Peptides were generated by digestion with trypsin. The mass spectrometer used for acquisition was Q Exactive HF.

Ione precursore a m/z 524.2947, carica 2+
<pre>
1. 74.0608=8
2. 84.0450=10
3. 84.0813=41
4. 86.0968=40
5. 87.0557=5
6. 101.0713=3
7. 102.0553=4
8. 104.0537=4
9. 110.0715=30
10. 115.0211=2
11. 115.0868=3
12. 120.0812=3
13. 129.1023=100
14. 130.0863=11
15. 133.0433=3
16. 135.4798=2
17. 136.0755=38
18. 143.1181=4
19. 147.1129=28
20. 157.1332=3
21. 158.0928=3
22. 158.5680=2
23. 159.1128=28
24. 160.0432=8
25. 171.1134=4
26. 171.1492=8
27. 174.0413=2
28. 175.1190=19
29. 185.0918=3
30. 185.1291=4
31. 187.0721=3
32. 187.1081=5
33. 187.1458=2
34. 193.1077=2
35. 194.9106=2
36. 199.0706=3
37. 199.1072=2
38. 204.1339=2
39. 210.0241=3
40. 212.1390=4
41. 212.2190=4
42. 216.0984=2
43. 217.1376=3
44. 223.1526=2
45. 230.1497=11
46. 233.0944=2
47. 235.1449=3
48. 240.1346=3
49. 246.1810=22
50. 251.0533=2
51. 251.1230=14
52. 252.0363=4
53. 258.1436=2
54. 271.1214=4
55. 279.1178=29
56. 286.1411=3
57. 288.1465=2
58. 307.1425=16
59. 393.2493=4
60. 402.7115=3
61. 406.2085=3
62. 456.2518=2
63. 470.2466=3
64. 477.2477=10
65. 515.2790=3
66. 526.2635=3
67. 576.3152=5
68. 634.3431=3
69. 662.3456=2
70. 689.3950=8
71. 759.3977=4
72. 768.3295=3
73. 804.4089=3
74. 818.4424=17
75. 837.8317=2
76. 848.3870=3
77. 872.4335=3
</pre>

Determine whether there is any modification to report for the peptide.
Yes. On the peptide: carbamidomethylation on C8.

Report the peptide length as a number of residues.
Residues: 9.

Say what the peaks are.
* 129.1023 = y1-H2O
* 84.0813 = imm. K-NH3
* 86.0968 = imm. L/I
* 147.1129 = y1
* 818.4424 = y7
* 307.1425 = y2
* 230.1497 = b2
* 130.0863 = y1-NH3
* 84.0450 = imm. E-H2O
* 477.2477 = y4
* 689.3950 = y6
* 74.0608 = a1
* 576.3152 = y5
* 102.0553 = imm. E
* 212.1390 = b2-H2O
* 133.0433 = imm. C(cam)
* 406.2085 = y3

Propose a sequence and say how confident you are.
TKELVAVC[Carbamidomethyl]K (0.99)

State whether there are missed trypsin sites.
Yes, 1: after K2.